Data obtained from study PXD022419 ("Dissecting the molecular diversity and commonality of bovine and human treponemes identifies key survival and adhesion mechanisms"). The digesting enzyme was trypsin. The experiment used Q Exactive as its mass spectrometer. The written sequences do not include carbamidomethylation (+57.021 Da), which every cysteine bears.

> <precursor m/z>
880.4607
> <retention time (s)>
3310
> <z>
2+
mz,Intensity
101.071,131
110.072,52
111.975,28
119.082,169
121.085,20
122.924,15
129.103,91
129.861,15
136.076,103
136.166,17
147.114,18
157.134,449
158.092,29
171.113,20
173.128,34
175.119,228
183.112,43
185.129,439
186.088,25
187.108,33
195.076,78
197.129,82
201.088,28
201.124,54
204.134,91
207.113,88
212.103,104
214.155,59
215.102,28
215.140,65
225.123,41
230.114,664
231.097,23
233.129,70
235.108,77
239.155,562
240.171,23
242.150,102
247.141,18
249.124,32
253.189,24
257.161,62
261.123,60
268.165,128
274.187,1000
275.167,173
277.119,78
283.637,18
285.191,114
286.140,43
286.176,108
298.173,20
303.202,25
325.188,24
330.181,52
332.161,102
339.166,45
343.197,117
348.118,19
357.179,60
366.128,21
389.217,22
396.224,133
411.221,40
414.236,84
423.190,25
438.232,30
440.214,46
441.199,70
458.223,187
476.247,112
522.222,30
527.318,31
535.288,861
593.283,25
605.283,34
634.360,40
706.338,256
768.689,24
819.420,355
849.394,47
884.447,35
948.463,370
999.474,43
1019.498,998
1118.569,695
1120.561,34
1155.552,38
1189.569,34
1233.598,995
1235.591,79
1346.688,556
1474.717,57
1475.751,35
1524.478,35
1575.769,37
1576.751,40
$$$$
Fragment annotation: 101.071 is Imm-Q, 157.134 is a2, 158.092 is y1-NH3, 171.113 is int VA, 175.119 is y1, 185.129 is b2, 187.108 is int DV-CO, 197.129 is int LT-H2O, 201.088 is int AE, 212.103 is int TQ-H2O, 214.155 is int QL-CO, 215.102 is int DV, 215.140 is int LT, 230.114 is int TQ, 231.097 is int TE, 242.150 is int QL, 257.161 is y2-NH3, 268.165 is b3-H2O, 274.187 is y2, 286.140 is int DVA, 286.176 is b3, 325.188 is int LTQ-H2O, 343.197 is int LTQ, 357.179 is int QLD, 389.217 is y3, 396.224 is b4-H2O, 414.236 is b4, 458.223 is int TQLD, 476.247 is y4, 527.318 is b5, 605.283 is y5, 706.338 is y6, 819.420 is y7, 948.463 is y8, 1019.498 is y9, 1118.569 is y10, 1233.598 is y11, 1346.688 is y12, 1575.769 is y14
ID: ALTQLDVAELTESDVR, very strong, 99%
PTMs: none; Elemental formula: C74H126N20O29; Precursor error: +3.9 ppm; Matched intensity: 68%; Protein match: Formate acetyltransferase (TPE_1458, S5ZZY6); Location: 206-221; Observed mass: 1758.907 Da
Another precursor seems to contribute: LSFEEGVDSYVPYAGK [z=2] - 147.114 is y1, 201.124 is b2, 204.134 is y2, 438.232 is y4, 535.288 is y5, 634.360 is y6, 884.447 is y8, 999.474 is y9